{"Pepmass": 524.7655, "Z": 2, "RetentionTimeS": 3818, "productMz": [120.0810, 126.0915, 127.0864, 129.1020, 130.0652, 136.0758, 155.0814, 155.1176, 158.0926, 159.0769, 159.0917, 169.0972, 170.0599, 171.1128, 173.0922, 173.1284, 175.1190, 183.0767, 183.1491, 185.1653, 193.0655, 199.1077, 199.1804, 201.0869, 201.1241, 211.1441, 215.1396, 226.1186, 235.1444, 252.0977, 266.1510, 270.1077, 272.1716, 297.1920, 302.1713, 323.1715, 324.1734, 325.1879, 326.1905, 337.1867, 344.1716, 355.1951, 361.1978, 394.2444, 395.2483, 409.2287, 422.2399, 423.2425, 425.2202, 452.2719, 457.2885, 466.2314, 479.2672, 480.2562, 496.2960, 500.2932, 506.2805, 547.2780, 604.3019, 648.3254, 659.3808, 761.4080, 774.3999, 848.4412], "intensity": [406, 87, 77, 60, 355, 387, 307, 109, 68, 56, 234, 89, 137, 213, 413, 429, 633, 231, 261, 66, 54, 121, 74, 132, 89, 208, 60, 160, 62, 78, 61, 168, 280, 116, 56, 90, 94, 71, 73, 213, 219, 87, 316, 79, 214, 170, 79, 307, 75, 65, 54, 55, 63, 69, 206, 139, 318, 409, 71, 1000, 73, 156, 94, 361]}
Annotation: 175.12: y1 | 361.20: y2 | 547.28: y3 | 648.33: y4 | 761.41: y5 | 848.44: y6 | 201.09: b2 | 158.09: y1-NH3 | 344.17: y2-NH3 | 183.08: b2-H2O | 270.11: b3-H2O | 173.09: a2 | 302.17: internal-SIT | 159.09: imm(W)
Likeliest peptide: EASITWWR
Assignment confidence: 99%
Modifications: none | Chemical formula: C49H69N13O13 | Calculated mass: 1047.5138 Da | Mass error: +2.5 ppm | Protein's organism: Salpingoeca rosetta | Order not fixed by the main ion series: E1-A2

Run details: Protein cleavage by trypsin.